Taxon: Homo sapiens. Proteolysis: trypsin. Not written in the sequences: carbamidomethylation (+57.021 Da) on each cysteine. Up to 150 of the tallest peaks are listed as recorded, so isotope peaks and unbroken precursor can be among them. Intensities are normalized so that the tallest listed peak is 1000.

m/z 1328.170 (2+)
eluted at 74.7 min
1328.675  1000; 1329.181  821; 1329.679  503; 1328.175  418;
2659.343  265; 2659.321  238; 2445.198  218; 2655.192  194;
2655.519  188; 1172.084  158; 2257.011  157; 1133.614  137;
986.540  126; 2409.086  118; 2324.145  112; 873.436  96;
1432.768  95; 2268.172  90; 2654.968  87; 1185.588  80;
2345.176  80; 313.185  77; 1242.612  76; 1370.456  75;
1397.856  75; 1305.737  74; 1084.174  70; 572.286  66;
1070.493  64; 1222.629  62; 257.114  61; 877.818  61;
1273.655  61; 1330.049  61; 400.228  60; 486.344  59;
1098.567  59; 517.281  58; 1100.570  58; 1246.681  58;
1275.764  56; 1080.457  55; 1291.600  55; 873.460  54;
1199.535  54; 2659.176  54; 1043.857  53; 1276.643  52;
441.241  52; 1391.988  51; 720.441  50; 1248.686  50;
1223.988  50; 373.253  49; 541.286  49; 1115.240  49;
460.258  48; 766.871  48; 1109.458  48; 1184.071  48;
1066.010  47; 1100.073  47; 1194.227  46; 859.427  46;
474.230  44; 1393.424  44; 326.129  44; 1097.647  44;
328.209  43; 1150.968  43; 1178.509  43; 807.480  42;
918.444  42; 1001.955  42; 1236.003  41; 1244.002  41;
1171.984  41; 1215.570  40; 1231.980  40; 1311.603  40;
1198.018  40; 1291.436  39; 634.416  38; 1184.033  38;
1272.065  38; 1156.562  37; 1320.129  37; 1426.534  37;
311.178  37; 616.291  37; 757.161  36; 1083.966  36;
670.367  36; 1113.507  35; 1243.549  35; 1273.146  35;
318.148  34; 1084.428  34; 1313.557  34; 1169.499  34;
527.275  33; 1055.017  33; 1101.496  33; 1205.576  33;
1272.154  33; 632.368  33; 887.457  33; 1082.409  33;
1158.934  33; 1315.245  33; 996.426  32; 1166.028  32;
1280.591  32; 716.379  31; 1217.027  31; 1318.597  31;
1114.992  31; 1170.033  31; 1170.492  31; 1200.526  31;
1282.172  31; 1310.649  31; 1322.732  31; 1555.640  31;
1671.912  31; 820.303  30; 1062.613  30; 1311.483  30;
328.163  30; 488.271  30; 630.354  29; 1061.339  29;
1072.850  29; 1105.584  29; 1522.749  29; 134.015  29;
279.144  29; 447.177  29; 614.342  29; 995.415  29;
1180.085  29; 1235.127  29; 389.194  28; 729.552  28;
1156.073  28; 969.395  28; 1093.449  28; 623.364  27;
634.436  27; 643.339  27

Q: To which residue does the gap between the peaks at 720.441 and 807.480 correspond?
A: The difference is 87.039, which corresponds to serine (S), residue mass 87.032.

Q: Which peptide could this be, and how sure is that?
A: NVVFGLGGELFLWDGEDSSFLVVR (prob. 99%)

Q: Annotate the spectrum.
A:
y3+	373.253
y4+	486.344
y6+	720.441
y7+	807.480
y13+	1522.749
y20++	1098.567
y21++	1172.084
b3+	313.185
b4+	460.258
b5+	517.281
b6+	630.354
b9+	873.436
b10+	986.540
b11+	1133.614
b12+	1246.681
b13+	1432.768
y11-H2O+	1205.576
b7-NH3+	670.367
prec++	1328.175
prec++ isotope	1328.675
prec++ 2nd isotope	1329.181
prec++ 3rd isotope	1329.679

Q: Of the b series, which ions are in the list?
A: b3, b4, b5, b6, b9, b10, b11, b12 and b13.

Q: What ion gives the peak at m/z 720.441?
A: It is y6+ at m/z 720.441: the last 6 residues (SFLVVR), charge 1+.

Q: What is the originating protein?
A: Nuclear pore complex protein Nup88 (NUP88, Q99567), residues 59 to 82.

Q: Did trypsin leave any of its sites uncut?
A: None were missed.